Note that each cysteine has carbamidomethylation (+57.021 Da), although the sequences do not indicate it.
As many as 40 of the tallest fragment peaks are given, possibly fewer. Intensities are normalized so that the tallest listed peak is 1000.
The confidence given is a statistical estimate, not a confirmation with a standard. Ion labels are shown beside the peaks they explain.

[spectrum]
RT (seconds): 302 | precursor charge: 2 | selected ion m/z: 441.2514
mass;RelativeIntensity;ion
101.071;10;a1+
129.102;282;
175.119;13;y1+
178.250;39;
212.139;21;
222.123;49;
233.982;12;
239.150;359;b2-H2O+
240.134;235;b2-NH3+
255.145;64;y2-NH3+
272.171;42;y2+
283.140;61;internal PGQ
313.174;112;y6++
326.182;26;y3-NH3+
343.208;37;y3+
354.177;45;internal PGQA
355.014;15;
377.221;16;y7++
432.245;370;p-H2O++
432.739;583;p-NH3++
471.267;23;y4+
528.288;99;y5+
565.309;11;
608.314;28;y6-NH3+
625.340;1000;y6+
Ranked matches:
1) QKPGQAPR - 99%
Modifications: none; Formula: C37H64N14O11; Mass error: +0.4 ppm; Share of listed intensity explained: 88%; Observed mass: 880.488 Da; Order not fixed by the main ion series: none

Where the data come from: This sample is of Homo sapiens origin. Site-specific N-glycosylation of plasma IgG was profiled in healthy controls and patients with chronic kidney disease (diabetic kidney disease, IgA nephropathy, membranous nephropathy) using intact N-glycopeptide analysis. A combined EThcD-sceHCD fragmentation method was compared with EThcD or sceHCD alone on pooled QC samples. The digestion used trypsin. Run on Orbitrap Fusion Lumos, fragmented with HCD.